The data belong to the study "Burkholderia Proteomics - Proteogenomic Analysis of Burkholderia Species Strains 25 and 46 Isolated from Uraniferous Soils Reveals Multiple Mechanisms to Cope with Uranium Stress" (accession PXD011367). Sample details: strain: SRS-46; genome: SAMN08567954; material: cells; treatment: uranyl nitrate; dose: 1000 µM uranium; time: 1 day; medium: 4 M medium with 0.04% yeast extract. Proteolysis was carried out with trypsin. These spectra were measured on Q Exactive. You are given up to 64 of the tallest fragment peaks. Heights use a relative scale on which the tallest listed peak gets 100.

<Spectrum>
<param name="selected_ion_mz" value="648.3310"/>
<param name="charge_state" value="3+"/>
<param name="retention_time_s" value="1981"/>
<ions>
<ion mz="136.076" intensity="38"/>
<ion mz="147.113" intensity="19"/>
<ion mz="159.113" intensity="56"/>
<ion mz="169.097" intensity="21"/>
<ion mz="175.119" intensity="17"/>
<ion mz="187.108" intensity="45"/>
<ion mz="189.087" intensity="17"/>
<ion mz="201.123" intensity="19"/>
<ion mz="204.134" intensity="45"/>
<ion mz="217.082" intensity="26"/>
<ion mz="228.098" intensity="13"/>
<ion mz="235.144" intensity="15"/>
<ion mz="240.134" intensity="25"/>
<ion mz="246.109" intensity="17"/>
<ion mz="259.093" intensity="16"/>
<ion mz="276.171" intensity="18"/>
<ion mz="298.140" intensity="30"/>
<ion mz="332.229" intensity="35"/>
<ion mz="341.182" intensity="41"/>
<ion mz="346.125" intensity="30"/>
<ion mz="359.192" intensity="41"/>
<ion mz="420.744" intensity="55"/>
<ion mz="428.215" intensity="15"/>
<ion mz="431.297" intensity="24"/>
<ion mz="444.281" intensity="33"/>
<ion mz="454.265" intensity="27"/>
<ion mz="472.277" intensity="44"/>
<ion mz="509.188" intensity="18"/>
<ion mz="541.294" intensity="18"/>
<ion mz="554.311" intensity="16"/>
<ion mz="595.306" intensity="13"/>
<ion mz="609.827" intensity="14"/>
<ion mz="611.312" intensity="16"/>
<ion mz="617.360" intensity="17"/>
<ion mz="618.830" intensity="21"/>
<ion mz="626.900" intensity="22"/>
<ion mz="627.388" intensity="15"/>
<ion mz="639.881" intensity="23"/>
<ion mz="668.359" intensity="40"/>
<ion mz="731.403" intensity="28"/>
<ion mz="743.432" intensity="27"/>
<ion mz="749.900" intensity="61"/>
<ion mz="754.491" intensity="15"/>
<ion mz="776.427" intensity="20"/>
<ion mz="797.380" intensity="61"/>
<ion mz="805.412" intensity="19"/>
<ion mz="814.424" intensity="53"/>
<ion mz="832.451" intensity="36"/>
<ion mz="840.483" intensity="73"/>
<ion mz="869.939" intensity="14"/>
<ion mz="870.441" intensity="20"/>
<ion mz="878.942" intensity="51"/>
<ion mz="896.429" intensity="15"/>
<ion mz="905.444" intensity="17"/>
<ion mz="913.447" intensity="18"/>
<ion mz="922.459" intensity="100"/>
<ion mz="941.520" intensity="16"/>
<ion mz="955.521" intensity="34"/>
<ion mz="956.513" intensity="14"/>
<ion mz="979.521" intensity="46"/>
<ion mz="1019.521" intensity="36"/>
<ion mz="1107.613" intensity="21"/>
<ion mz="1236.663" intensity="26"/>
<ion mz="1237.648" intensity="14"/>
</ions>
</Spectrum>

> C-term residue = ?
Lysine, K.

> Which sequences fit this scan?
VSEEYVEKFTNGEVKGK
Probability: 0.99

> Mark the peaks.
y_1 +K at 147.113; y_2 +G at 204.134; y_3 +K at 332.229; y_4 +V at 431.297; y_6 +GE at 617.360; y_7 +N at 731.403; y_8 +T at 832.451; y_9 +F at 979.521; y_10 +K at 1107.613; y_10 2+ at 554.311; y_11 +E at 1236.663; y_11 2+ at 618.830; y_12 2+ +V at 668.359; y_13 2+ +Y at 749.900; y_14 2+ +E at 814.424; y_15 2+ +E at 878.942; y_16 2+ +S at 922.459; b_2 +VS at 187.108; y_11-H2O 2+ at 609.827; y_14-H2O 2+ at 805.412; y_15-H2O 2+ at 869.939; y_16-H2O 2+ at 913.447; b_2-H2O at 169.097; b_3-H2O at 298.140; b_14-H2O 2+ at 797.380; a_2 at 159.113; internal-SE-CO at 189.087; internal-SE at 217.082; internal-EE at 259.093; internal-KF at 276.171; internal-SEE at 346.125; internal-SEEY at 509.188; Imm-Y at 136.076; y_15-H2O 2+ M+1 at 870.441

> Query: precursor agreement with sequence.
Error in ppm: +1.4 (calculated m/z 648.3301).

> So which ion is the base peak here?
Identity of m/z 922.459: y_16 2+ - the last 16 residues (SEEYVEKFTNGEVKGK), charge 2+.

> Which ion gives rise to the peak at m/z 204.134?
What appears at m/z 204.134 is y_2, namely the last 2 residues (GK), charge 1+.

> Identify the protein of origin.
ATP synthase subunit alpha (atpA, A0AA88ZC54, Burkholderia cepacia), residues 304 to 320; it is shared, with other genes numbering 1.